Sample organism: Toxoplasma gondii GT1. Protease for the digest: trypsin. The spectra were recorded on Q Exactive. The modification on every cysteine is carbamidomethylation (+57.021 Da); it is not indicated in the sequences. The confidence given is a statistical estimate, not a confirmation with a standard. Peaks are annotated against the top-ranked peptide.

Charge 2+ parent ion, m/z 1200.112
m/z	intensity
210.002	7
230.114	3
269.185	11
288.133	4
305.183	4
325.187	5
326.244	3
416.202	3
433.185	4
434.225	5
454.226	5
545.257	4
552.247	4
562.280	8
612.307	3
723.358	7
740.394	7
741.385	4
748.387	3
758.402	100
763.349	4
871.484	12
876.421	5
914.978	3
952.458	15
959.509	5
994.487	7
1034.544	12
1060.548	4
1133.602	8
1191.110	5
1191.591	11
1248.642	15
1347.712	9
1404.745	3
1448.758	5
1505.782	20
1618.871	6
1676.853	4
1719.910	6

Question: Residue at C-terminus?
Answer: Lysine (K)

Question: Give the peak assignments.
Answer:
230.114 → int(TQ)
288.133 → int(TW)
305.183 → y3
325.187 → int(PVQ)
433.185 → b3-H2O
434.225 → y4
454.226 → int(PVQE)
545.257 → y5-NH3
552.247 → b4
562.280 → y5
740.394 → y7-H2O
758.402 → y7
871.484 → y8
876.421 → b7-H2O
1034.544 → y9
1191.110 → precursor-H2O++
1191.591 → precursor-NH3++
1248.642 → y11
1347.712 → y12
1448.758 → y13
1505.782 → y14
1618.871 → y15
1719.910 → y16

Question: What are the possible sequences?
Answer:
1. YTWTQTLGTVDVYIPVQEGTK (0.99)

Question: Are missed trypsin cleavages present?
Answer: Missed sites: 0.